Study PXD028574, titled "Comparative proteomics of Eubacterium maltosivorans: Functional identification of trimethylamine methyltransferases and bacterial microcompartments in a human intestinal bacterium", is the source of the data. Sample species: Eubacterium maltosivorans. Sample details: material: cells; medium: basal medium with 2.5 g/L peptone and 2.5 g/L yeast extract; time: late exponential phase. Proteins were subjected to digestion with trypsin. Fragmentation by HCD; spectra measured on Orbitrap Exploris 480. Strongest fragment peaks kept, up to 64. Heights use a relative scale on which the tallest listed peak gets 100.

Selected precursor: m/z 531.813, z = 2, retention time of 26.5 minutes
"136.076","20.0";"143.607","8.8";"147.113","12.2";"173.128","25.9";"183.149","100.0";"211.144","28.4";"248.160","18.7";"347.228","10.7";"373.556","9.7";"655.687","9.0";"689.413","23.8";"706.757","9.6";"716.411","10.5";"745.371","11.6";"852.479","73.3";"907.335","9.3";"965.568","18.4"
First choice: PIYGSVVVTK [high]
Mods: none
Share of listed intensity explained: 76%
Bonds covered: 6 of 9
Order taken from the database: G4-V7
Fragment annotation: 136.08 immonium Y, 147.11 y1, 183.15 a2, 211.14 b2, 248.16 y2, 347.23 y3, 689.41 y7, 852.48 y8, 965.57 y9